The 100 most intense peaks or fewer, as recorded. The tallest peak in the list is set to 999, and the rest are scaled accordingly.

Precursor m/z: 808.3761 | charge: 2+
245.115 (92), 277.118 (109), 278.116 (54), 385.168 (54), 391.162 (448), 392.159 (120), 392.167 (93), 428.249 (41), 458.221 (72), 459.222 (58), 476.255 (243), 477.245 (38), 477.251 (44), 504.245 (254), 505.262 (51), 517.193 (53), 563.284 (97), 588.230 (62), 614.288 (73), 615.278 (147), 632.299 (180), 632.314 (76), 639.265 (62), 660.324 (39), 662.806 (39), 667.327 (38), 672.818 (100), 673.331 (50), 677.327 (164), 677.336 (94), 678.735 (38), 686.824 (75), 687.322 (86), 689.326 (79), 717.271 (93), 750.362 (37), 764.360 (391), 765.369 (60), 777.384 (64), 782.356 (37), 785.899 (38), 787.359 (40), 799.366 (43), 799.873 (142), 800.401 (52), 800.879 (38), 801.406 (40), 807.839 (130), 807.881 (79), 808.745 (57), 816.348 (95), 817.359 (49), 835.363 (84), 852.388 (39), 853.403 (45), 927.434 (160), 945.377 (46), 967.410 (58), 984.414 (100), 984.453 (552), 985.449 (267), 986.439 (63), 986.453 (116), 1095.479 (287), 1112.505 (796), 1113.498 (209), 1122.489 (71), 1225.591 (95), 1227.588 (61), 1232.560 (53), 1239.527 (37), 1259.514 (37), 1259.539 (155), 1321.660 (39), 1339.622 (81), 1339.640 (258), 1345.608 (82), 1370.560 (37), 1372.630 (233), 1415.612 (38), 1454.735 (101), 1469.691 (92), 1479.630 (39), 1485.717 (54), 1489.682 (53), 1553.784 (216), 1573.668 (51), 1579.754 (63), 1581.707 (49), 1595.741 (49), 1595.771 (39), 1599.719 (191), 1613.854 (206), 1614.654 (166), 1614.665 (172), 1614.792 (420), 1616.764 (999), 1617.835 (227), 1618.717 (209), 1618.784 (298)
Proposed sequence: FENIQGYSNGEMVK
Chance of being right: 0.99
Next best: none
Mods: none; Formula: C70H106N18O24S; Theoretical neutral mass: 1614.7348 Da; Matched intensity: 40%; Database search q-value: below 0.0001; From protein: UDP-N-acetylenolpyruvoylglucosamine reductase (murB, A0A3M7LA59); Location: 256-269; Precursor neutral mass: 1614.738 Da
Peak annotations: 1112.505 y10; 984.453 y9; 391.162 b3; 764.360 y7; 1095.479 y10-NH3; 985.449 y9+i; 1339.640 y12; 504.245 b4; 632.299 b5; 677.327 y6; 927.434 y8; 615.278 b5-NH3; 799.873 prec-NH3²⁺; 986.453 y9+2i; 277.118 b2; 563.284 y5; 1225.591 y11; 392.167 b3+i; 835.363 b7-NH3; 689.326 b6; 614.288 b5-H2O; 765.369 y7+i; 967.410 y9-NH3; 799.366 prec-H2O²⁺; 852.388 b7; 1239.527 b11; 1370.560 b12

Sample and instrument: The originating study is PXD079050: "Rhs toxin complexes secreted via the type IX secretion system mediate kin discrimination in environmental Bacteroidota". Sample origin: Chryseobacterium nematophagum. Experimental condition: material: culture supernatant (secreted proteins); time: overnight culture; extract: TCA precipitation. Digestion protease: trypsin. MS used: timsTOF HT.